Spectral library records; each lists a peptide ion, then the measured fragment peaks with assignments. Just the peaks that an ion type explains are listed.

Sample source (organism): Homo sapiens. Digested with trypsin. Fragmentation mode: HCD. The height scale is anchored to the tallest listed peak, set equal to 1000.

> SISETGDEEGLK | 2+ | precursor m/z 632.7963
<mz>102.056</mz><i>50</i> = imm E;
<mz>129.102</mz><i>147</i> = y1-H2O;
<mz>130.087</mz><i>50</i> = y1-NH3;
<mz>147.113</mz><i>128</i> = y1;
<mz>173.128</mz><i>1000</i> = a2;
<mz>189.087</mz><i>53</i> = internal SE-CO;
<mz>201.123</mz><i>449</i> = b2;
<mz>217.082</mz><i>114</i> = internal SE;
<mz>270.145</mz><i>35</i> = b3-H2O;
<mz>288.155</mz><i>64</i> = b3;
<mz>317.217</mz><i>54</i> = y3;
<mz>446.258</mz><i>34</i> = y4;
<mz>523.736</mz><i>98</i> = y10-H2O²⁺;
<mz>575.302</mz><i>42</i> = y5;
<mz>747.353</mz><i>148</i> = y7;
<mz>848.399</mz><i>303</i> = y8;
<mz>977.448</mz><i>86</i> = y9;
<mz>1046.466</mz><i>52</i> = y10-H2O;
<mz>1064.474</mz><i>656</i> = y10
P(correct): 99%

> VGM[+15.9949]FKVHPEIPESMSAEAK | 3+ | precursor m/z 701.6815
<mz>129.102</mz><i>152</i> = a2;
<mz>130.086</mz><i>55</i> = y1-NH3;
<mz>147.113</mz><i>94</i> = y1;
<mz>157.097</mz><i>59</i> = b2;
<mz>199.107</mz><i>147</i> = internal PE-CO;
<mz>218.150</mz><i>223</i> = y2;
<mz>227.102</mz><i>587</i> = internal PE;
<mz>237.135</mz><i>34</i> = internal VH;
<mz>304.133</mz><i>80</i> = b3;
<mz>314.134</mz><i>58</i> = internal PES;
<mz>329.182</mz><i>31</i> = y3-H2O;
<mz>340.186</mz><i>223</i> = internal PEI;
<mz>347.190</mz><i>35</i> = y3;
<mz>408.215</mz><i>52</i> = b7²⁺;
<mz>418.229</mz><i>45</i> = y4;
<mz>466.210</mz><i>32</i> = y9-H2O²⁺;
<mz>475.216</mz><i>402</i> = y9²⁺;
<mz>505.261</mz><i>74</i> = y5;
<mz>512.299</mz><i>31</i> = internal FKVH;
<mz>521.263</mz><i>577</i> = b9²⁺;
<mz>531.756</mz><i>33</i> = y10²⁺;
<mz>577.805</mz><i>155</i> = b10²⁺;
<mz>579.298</mz><i>41</i> = b5;
<mz>636.303</mz><i>60</i> = y6;
<mz>644.807</mz><i>92</i> = y12²⁺;
<mz>660.352</mz><i>42</i> = b6-H2O;
<mz>668.657</mz><i>61</i> = y18³⁺;
<mz>678.363</mz><i>50</i> = b6;
<mz>680.347</mz><i>77</i> = precursor-CH4SO³⁺;
<mz>723.329</mz><i>182</i> = y7;
<mz>751.424</mz><i>143</i> = b7-CH4SO;
<mz>787.426</mz><i>75</i> = a7;
<mz>797.410</mz><i>30</i> = b7-H2O;
<mz>815.423</mz><i>306</i> = b7;
<mz>852.372</mz><i>91</i> = y8;
<mz>900.453</mz><i>70</i> = y16²⁺;
<mz>931.416</mz><i>34</i> = y9-H2O;
<mz>949.428</mz><i>1000</i> = y9;
<mz>970.479</mz><i>35</i> = y18-CH4SO²⁺;
<mz>1002.481</mz><i>29</i> = y18²⁺;
<mz>1041.518</mz><i>42</i> = b9;
<mz>1062.507</mz><i>101</i> = y10;
<mz>1090.602</mz><i>60</i> = b10-CH4SO;
<mz>1154.600</mz><i>84</i> = b10;
<mz>1288.608</mz><i>87</i> = y12
P(correct): 99%

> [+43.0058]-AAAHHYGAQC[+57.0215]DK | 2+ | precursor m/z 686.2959
<mz>129.102</mz><i>472</i> = y1-H2O;
<mz>130.087</mz><i>239</i> = y1-NH3;
<mz>133.043</mz><i>177</i> = imm C(cam);
<mz>147.113</mz><i>392</i> = y1;
<mz>181.109</mz><i>156</i> = internal AH-CO;
<mz>186.088</mz><i>700</i> = b2;
<mz>209.104</mz><i>163</i> = internal AH;
<mz>257.125</mz><i>252</i> = b3;
<mz>262.140</mz><i>427</i> = y2;
<mz>273.135</mz><i>113</i> = internal HY-CO;
<mz>275.125</mz><i>273</i> = internal HH;
<mz>276.065</mz><i>145</i> = internal C[+57.0215]D;
<mz>301.129</mz><i>165</i> = internal HY;
<mz>346.161</mz><i>98</i> = internal AHH;
<mz>366.189</mz><i>242</i> = a4;
<mz>394.184</mz><i>584</i> = b4;
<mz>405.144</mz><i>150</i> = y3-NH3;
<mz>422.171</mz><i>612</i> = y3;
<mz>429.189</mz><i>126</i> = internal HYGA;
<mz>438.188</mz><i>105</i> = internal HHY;
<mz>489.710</mz><i>151</i> = y8²⁺;
<mz>503.247</mz><i>172</i> = a5;
<mz>531.244</mz><i>349</i> = b5;
<mz>533.203</mz><i>247</i> = y4-NH3;
<mz>550.228</mz><i>137</i> = y4;
<mz>558.238</mz><i>221</i> = y9²⁺;
<mz>593.757</mz><i>246</i> = y10²⁺;
<mz>621.267</mz><i>267</i> = y5;
<mz>629.276</mz><i>115</i> = y11²⁺;
<mz>677.787</mz><i>138</i> = precursor-NH3²⁺;
<mz>678.289</mz><i>858</i> = y6;
<mz>694.304</mz><i>178</i> = b6;
<mz>822.366</mz><i>133</i> = b8;
<mz>824.327</mz><i>138</i> = y7-NH3;
<mz>841.351</mz><i>1000</i> = y7;
<mz>950.430</mz><i>119</i> = b9;
<mz>960.399</mz><i>100</i> = y8-H2O;
<mz>978.409</mz><i>940</i> = y8;
<mz>1115.473</mz><i>206</i> = y9
P(correct): 99%